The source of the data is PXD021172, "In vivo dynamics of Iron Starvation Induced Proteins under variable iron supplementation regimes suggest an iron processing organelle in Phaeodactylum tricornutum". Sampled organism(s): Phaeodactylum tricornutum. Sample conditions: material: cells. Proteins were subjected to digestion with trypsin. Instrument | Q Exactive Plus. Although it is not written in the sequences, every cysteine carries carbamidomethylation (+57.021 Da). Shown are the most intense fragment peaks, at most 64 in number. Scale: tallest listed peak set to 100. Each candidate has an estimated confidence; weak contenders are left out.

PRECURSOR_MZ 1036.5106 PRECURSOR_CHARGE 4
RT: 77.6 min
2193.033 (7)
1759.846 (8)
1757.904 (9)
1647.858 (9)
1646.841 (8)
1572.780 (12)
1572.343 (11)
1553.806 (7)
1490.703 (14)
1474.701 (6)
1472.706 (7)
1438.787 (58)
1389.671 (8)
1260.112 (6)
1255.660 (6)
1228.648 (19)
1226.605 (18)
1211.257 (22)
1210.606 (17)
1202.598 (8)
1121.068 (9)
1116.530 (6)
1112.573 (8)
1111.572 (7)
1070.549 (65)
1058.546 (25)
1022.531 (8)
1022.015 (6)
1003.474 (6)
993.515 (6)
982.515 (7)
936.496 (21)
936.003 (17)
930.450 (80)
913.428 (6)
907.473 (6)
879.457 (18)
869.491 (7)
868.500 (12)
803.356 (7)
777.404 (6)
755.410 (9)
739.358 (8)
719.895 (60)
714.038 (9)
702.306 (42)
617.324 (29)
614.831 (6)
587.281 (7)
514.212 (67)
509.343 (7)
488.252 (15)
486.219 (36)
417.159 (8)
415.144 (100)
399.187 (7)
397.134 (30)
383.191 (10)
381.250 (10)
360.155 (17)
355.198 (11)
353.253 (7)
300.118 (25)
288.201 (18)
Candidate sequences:
1. DPSDVPFDKPGLLNEDYTPGDIGFDPLGLKPTDAEELR [90%]
Mods: none
Elemental formula: C185H280N44O64
Calculated mass: 4142.0008 Da
Precursor mass error: +3.0 ppm
Intensity explained: 76%
Backbone bonds with an ion: 18 of 37
Protein match: Protein fucoxanthin chlorophyll a/c protein (Lhcx3, B7FVF9)
Protein's organism: Phaeodactylum tricornutum
Measured neutral mass: 4142.013 Da
Matched peaks:
* 415.14 = b4
* 930.45 = y8
* 514.21 = b5
* 1070.55 = y20++
* 719.90 = y13++
* 1438.79 = y13
* 486.22 = a5
* 397.13 = b4-H2O
* 617.32 = y5
* 1058.55 = y9
* 300.12 = b3
* 936.50 = y17++ 13C
* 1228.65 = y11
* 879.46 = y16++
* 288.20 = y2
* 1210.61 = y33+++
* 360.16 = internal PFD
* 936.00 = y17++
* 488.25 = internal PFDK
* 383.19 = internal PGDI
* 381.25 = internal PGLL
* 1121.07 = y21++
* 1757.90 = y16
* 714.04 = y20+++
* 417.16 = internal TDAE
* 1202.60 = y22++
* 739.36 = b14-H2O++
* 1112.57 = y21-NH3++
* 587.28 = internal PGDIGF
* 509.34 = internal PLGLK
* 399.19 = internal PSDV
* 1553.81 = y14
* 1022.02 = y19++
* 614.83 = y11++
* 1260.11 = y23++
* 913.43 = y8-NH3
* 777.40 = y14++
* 993.52 = y18++